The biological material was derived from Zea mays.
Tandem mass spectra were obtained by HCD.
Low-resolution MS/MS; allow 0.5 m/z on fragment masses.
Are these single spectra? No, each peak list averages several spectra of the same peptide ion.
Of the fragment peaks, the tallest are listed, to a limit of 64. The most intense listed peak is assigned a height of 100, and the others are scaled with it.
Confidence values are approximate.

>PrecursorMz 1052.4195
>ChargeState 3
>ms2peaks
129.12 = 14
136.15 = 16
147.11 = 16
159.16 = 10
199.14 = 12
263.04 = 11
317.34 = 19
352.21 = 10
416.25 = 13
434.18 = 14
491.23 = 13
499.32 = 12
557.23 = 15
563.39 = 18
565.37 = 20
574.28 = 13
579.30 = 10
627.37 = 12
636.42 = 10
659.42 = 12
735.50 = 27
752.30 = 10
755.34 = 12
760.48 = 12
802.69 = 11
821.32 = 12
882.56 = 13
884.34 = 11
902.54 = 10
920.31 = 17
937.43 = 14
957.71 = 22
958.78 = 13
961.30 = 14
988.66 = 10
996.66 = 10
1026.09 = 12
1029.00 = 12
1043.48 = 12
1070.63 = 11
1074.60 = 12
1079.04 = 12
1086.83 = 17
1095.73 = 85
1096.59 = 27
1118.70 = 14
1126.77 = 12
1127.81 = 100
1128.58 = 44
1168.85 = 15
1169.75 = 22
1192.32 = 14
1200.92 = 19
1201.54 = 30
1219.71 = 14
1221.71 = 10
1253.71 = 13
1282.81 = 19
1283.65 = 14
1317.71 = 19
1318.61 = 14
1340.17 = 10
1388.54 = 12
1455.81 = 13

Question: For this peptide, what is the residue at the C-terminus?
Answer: Lysine, symbol K.

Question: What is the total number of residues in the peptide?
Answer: Length: 28 residues.

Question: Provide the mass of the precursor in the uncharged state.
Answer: 3154.237 Da, i.e. (m/z − 1.00728) × 3.

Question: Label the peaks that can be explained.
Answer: [(147.11, "y1+ +K"), (317.34, "y3+ +GI"), (416.25, "y4+ +V"), (563.39, "y5+ +M(ox)"), (1317.71, "y11+"), (659.42, "y11++"), (1388.54, "y12+ +A"), (760.48, "y13++ +M"), (882.56, "y15++ +ED"), (1079.04, "y18++ +TYE"), (1127.81, "y19++ +P"), (1282.81, "y21++ +YF"), (1340.17, "y22++ +D"), (159.16, "b2+ +SA"), (755.34, "b8+"), (902.54, "b9+ +F"), (920.31, "b17++"), (988.66, "b18++ +H"), (129.12, "y1-H2O+"), (1118.70, "y19-H2O++"), (574.28, "b7-H2O+"), (752.30, "y19+++ or b14-H2O++"), (884.34, "b16++ or b9-H2O+"), (136.15, "Y immonium"), (1318.61, "y11+ isotope")]

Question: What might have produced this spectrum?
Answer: SAGGGM(ox)DYFPTYEEDMAHEDEEDM(ox)VGIK
Est. probability: 0.95
Alternatives: none found